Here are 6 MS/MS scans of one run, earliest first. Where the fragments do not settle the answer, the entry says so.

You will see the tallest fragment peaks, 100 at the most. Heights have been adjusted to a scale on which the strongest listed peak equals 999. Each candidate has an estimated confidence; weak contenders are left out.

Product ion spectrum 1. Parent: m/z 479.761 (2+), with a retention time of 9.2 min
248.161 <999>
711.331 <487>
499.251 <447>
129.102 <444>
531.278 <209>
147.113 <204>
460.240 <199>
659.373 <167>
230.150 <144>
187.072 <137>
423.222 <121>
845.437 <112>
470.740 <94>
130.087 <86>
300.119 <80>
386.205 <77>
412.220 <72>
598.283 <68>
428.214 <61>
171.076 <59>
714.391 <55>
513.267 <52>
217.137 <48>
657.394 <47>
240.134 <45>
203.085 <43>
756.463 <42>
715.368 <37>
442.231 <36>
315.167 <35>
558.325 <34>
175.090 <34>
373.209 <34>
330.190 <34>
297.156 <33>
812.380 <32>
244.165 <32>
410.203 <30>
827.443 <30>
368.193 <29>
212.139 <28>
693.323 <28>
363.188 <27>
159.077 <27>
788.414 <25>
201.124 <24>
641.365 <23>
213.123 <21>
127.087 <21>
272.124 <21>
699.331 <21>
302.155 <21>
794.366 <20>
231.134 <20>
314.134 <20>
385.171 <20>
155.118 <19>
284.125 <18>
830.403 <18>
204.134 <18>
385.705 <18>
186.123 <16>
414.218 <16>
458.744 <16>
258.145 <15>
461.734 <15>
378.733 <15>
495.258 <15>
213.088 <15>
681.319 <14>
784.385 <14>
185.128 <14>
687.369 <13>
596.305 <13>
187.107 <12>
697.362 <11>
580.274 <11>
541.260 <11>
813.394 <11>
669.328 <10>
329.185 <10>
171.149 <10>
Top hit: MLNAREPK (unlikely, 25%)
Peak assignments: 129.102: y1-H2O | 147.113: y1 | 130.087: y1-NH3 | 714.391: y6 | 217.137: a2 | 373.209: y3 | 244.165: y2 | 697.362: y6-NH3

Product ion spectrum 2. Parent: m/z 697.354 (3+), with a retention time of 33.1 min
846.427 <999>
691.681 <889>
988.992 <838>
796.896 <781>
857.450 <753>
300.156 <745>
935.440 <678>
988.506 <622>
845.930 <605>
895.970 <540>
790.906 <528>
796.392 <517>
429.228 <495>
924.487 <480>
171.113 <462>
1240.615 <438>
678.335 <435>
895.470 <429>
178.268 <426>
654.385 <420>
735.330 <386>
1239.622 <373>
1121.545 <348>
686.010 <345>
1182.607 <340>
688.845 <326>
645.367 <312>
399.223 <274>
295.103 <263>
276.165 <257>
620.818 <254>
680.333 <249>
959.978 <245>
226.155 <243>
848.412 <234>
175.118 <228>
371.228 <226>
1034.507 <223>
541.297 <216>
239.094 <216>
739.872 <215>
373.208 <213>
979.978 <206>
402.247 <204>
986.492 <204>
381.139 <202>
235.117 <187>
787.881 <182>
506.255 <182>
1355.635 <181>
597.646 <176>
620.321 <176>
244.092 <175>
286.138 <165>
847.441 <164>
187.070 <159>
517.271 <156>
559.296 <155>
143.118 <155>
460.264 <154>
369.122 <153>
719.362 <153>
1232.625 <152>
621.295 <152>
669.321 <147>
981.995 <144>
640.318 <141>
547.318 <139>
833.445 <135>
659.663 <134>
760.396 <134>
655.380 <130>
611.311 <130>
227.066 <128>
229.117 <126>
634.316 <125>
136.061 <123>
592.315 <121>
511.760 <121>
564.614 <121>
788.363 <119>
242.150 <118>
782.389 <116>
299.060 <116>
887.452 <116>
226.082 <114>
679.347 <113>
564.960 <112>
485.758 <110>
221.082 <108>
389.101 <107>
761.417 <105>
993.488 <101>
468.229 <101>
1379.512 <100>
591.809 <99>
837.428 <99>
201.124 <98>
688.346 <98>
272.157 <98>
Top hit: LGEVVN[+0.9840]THGPVEPDKDNIR (possible, 55%); LGEVVNTHGPVEPDKDNIR as its M+1 isotope (unlikely, 30%)
Deamidation and a 13C precursor both add about 1 Da.
Peak assignments (best match): 846.427: y15²⁺ | 691.681: parent-NH3³⁺ | 988.992: y18²⁺ | 796.896: y14²⁺ | 857.450: y7 | 300.156: b3 | 895.970: y16²⁺ | 429.228: y7²⁺ | 171.113: b2 | 1240.615: y11 13C | 1239.622: y11 | 1182.607: y10 | 688.845: y12²⁺ | 645.367: y5 | 399.223: b4 | 620.818: y11²⁺ 13C | 680.333: y12-NH3²⁺ | 175.118: y1 | 371.228: a4 | 979.978: y18-H2O²⁺ | 402.247: y3 | 986.492: y8 | 787.881: y14-H2O²⁺ | 620.321: y11²⁺ | 286.138: int(GEV) | 187.070: int(GE) | 517.271: y4 | 143.118: a2 | 659.663: y18³⁺ | 760.396: y6 | 611.311: y11-H2O²⁺ | 229.117: int(EV) | 592.315: y10²⁺ 13C | 788.363: y14-NH3²⁺ | 887.452: y16-NH3²⁺ | 591.809: y10²⁺ | 837.428: y15-H2O²⁺ | 201.124: int(EV-CO) | 272.157: a3

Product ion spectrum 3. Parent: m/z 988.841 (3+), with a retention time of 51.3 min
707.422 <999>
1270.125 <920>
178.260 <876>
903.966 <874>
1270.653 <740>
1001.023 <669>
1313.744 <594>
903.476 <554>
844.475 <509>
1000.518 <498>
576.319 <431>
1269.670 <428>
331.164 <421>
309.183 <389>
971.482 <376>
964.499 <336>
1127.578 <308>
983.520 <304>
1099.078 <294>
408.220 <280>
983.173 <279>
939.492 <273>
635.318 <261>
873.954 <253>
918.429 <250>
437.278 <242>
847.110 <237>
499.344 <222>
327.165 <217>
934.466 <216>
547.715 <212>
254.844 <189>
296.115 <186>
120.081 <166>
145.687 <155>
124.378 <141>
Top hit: VPTQPTSGPVPTTQ[+0.9840]IQEASAEHPPAVAPR (unlikely, 25%); VPTQPTSGPVPTTQIQ[+0.9840]EASAEHPPAVAPR (unlikely, 25%)
The site of the modification is ambiguous.
Peak assignments (best match): 707.422: y7 | 1270.125: y25²⁺ | 1001.023: y19²⁺ | 844.475: y8 | 964.499: b10 | 1127.578: y22²⁺ | 1099.078: y21²⁺ | 408.220: b4-H2O | 983.173: parent-NH3³⁺ | 327.165: int(PTQ)

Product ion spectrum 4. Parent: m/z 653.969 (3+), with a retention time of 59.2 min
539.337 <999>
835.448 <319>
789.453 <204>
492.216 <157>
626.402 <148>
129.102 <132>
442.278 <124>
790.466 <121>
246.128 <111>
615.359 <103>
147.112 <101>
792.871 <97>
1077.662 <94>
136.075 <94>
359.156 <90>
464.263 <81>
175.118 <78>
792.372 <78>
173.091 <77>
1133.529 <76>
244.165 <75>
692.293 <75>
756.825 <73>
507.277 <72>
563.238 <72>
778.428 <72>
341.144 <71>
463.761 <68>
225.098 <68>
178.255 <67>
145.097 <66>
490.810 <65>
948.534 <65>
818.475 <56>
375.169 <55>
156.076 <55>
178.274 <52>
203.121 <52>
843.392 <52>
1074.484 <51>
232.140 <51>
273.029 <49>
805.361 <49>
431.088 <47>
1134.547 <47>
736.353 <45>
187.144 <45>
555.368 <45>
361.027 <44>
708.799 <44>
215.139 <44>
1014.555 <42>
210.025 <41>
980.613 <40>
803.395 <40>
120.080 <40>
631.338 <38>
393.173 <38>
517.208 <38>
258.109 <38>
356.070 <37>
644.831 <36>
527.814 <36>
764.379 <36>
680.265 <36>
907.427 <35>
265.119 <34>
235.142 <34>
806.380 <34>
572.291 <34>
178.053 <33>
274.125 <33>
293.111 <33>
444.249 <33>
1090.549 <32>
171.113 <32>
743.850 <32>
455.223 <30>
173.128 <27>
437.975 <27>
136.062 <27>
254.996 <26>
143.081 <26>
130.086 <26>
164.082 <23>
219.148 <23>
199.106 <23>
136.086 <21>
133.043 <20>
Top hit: C[+57.0215]LTPPESVPEKC[+57.0215]FWAH as its M+2 isotope (unlikely, 30%)
Peak assignments: 246.128: a2 | 792.871: y13²⁺ 13C | 792.372: y13²⁺ | 375.169: b3 | 156.076: y1 | 1074.484: y8 | 120.080: imm. F | 274.125: b2 | 743.850: y12²⁺ | 133.043: a1

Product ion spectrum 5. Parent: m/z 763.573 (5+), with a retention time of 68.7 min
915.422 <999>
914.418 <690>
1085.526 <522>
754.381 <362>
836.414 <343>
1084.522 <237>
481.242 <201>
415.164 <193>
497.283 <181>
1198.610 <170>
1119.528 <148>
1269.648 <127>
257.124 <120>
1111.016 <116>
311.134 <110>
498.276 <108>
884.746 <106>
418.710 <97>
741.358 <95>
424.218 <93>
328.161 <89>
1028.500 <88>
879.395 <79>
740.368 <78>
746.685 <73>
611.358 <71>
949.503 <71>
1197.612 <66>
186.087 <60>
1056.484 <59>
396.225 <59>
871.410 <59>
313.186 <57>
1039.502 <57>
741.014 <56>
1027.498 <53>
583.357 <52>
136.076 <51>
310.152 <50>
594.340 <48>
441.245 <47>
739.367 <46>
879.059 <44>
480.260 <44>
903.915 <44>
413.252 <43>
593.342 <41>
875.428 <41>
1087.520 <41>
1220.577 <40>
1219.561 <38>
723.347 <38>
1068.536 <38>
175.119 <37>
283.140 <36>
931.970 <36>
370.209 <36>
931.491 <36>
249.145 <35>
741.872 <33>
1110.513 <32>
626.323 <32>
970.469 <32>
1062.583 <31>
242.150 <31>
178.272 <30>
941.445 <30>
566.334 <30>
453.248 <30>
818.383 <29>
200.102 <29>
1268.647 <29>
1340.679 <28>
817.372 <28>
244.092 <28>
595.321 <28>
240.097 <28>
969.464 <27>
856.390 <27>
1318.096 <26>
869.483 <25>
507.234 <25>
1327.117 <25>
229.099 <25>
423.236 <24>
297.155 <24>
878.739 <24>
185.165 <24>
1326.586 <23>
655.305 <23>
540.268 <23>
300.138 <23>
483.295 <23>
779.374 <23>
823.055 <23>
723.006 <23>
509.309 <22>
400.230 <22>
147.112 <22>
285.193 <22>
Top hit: QDLPKDC[+57.0215]FIVYQGHHGDVGAPMADVILPGAAYTEK as its M+1 isotope (probable, 90%)
Peak assignments: 836.414: y8 | 1198.610: b10-H2O | 1119.528: b20²⁺ | 1111.016: b20-NH3²⁺ | 884.746: b24³⁺ | 418.710: y8²⁺ | 740.368: y7 13C | 746.685: b20³⁺ | 949.503: y9 | 1039.502: y29³⁺ | 136.076: imm. Y | 739.367: y7 | 723.347: b19³⁺ 13C | 931.491: y9-H2O | 1110.513: b20-H2O²⁺ | 1062.583: y10 | 244.092: b2 | 1318.096: b24-NH3²⁺ | 297.155: y5-H2O²⁺ | 1326.586: b24²⁺ | 540.268: y4 | 723.006: b19³⁺ | 147.112: y1

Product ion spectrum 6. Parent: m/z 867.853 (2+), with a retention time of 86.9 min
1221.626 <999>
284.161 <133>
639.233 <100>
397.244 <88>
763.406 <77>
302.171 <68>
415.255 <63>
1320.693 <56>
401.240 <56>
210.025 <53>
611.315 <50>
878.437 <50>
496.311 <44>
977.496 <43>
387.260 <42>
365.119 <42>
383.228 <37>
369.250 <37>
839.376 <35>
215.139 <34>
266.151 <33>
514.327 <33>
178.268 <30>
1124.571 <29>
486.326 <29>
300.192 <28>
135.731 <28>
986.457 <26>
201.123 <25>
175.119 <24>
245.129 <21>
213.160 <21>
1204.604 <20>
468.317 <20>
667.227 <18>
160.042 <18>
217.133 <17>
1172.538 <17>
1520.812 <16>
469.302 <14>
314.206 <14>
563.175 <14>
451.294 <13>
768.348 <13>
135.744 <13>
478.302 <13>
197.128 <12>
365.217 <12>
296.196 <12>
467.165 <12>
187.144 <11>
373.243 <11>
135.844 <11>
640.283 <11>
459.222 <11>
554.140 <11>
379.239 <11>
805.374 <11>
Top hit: [+43.0058]-AMDSDWFAQNYMGR (possible, 40%)
Peak assignments: 839.376: y7 | 986.457: y8 | 175.119: y1 | 1172.538: y9 | 563.175: b5 | 768.348: y6 | 640.283: y5

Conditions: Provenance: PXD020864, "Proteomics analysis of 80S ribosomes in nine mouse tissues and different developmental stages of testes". Derived from Mus musculus. The sample: material: kidney; time: adult; extract: 80S ribosome (monosome) proteins. Digestion: trypsin. Which instrument and fragmentation? Orbitrap Fusion Lumos and HCD.